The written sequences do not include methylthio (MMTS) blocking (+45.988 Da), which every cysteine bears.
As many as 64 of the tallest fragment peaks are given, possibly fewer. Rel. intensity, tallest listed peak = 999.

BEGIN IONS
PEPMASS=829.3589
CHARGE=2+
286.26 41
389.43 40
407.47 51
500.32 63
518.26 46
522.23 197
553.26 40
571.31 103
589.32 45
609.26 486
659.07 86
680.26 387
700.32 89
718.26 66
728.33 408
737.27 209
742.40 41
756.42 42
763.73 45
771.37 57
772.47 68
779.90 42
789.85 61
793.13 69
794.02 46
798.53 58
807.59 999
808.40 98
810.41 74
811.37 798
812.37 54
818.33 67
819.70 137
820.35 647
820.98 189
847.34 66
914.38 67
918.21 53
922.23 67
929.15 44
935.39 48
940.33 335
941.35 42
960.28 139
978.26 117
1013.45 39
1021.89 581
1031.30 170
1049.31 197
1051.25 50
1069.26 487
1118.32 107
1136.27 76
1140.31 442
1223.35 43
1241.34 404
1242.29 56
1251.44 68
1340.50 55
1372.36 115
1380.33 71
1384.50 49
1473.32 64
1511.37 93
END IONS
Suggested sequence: LATMTAEEMASDEMK - firm
Molecular formula: C66H112N16O27S3
Mass error: -0.8 ppm
Intensity explained: 67%
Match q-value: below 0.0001
Protein: Transcription elongation factor (BEMITA_LOCUS7508, A0A9P0F582)
Protein positions: 170-184
Organism: Bemisia tabaci
Order taken from the database: L1-A2
Assigned peaks: {"b5-H2O": 500.32, "b5": 518.26, "y4": 522.23, "b6": 589.32, "y5": 609.26, "y6": 680.26, "b7-H2O": 700.32, "b7": 718.26, "y13-H2O^2": 728.33, "y13^2": 737.27, "y7-H2O": 793.13, "y7": 811.37, "y7+i": 812.37, "prec-H2O^2": 820.35, "b8": 847.34, "y8-H2O": 922.23, "y8": 940.33, "y8+i": 941.35, "b9-H2O": 960.28, "b9": 978.26, "b10-H2O": 1031.30, "b10": 1049.31, "y9-H2O": 1051.25, "y9": 1069.26, "b11-H2O": 1118.32, "b11": 1136.27, "y10": 1140.31, "y11": 1241.34, "y11+i": 1242.29, "b12": 1251.44, "y12": 1372.36, "b13": 1380.33, "y13": 1473.32, "b14": 1511.37}

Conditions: The sample under study is from Bemisia tabaci. Conditions of this sample: material: whole adult insects; medium: cotton seedlings. Proteins were digested with trypsin. The instrument was LTQ Orbitrap Velos. Fragment m/z values are accurate only to about 0.5.